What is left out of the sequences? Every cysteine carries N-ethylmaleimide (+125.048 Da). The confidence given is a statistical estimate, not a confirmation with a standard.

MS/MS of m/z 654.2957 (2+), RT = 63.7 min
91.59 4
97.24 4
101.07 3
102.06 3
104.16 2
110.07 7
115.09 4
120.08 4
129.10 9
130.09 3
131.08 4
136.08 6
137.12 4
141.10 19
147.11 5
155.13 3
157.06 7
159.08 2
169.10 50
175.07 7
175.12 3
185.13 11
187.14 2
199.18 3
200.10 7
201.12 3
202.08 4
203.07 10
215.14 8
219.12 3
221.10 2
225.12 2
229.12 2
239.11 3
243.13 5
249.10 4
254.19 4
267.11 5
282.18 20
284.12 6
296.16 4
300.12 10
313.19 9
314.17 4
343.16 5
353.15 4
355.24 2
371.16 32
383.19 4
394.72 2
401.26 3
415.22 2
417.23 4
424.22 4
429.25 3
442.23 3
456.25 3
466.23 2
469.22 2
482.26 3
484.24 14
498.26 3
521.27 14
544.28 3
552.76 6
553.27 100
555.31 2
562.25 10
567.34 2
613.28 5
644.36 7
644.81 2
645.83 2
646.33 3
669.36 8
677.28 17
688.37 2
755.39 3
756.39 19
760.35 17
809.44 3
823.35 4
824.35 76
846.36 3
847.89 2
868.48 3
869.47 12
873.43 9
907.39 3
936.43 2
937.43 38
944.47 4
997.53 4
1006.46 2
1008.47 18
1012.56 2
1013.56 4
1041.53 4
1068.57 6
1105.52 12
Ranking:
- SDPAIFDM(ox)TER(+10) | 99%
Modified residues: oxidation on M8 and a heavy SILAC label on R11 | Precursor mass error: +2.3 ppm | Protein match: procollagen-proline 4-dioxygenase (PH4alphaEFB, Q9VA69) | Residues: 289-299 | Organism: Drosophila melanogaster | Stretches of unproven order: S1-D2
Fragment ions: 102.06: imm. E | 120.08: imm. F | 141.10: internal PA-CO | 169.10: internal PA | 175.07: a2+ | 185.13: y1+ | 203.07: b2+ | 282.18: internal PAI | 284.12: internal DPA | 296.16: y2-H2O+ | 300.12: b3+ | 314.17: y2+ | 343.16: a4+ | 353.15: b4-H2O+ | 371.16: b4+ | 415.22: y3+ | 429.25: internal PAIF | 456.25: a5+ | 466.23: b5-H2O+ | 469.22: y7++ | 484.24: b5+ | 498.26: y4-CH4SO+ | 521.27: y9-CH4SO++ | 544.28: internal PAIFD | 553.27: y9++ | 562.25: y4+ | 613.28: y5-CH4SO+ | 677.28: y5+ | 760.35: y6-CH4SO+ | 824.35: y6+ | 873.43: y7-CH4SO+ | 937.43: y7+ | 944.47: y8-CH4SO+ | 1008.47: y8+ | 1041.53: y9-CH4SO+ | 1105.52: y9+

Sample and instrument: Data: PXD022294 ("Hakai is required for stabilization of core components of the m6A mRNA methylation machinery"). Material from Drosophila melanogaster was analysed. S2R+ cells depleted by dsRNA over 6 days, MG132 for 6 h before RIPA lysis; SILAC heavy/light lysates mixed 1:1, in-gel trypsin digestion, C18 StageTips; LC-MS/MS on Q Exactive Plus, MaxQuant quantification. Conditions of this sample: strain: S2R+; material: cells; silac mix: Hakai knockdown (heavy) vs lacZ control knockdown (light), forward. enzyme=trypsin. The spectra come from Q Exactive Plus, and fragmentation was by HCD.